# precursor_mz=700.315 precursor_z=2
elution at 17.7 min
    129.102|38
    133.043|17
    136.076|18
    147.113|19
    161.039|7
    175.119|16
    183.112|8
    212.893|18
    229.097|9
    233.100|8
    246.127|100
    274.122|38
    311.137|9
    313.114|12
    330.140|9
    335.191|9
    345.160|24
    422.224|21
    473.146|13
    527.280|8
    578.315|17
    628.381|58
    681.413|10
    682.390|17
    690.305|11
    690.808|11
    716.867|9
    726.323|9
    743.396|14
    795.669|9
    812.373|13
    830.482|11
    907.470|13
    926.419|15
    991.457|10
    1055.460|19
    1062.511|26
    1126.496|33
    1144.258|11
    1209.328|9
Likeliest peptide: C(cam)LAENSM(ox)GVSSTK
Probability correct: 99%
Could also be: none
Formula: C54H94N16O23S2 | Theoretical neutral mass: 1398.6119 Da | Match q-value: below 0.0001 | Taxon: Mus musculus | Observed mass: 1398.615 Da | Order taken from the database: C1-L2, S6-M7, G8-V9, S11-T12
Peak annotations: y1 at 147.113; y3 at 335.191; y4 at 422.224; y6 at 578.315; y8 at 812.373; y9 at 926.419; y10 at 1055.460; y11 at 1126.496; b2 at 274.122; b3 at 345.160; y1-H2O at 129.102; a1 at 133.043; a2 at 246.127

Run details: The sample was taken from Mus musculus. The protease here was trypsin. MS instrument: Q Exactive HF | fragmentation: HCD.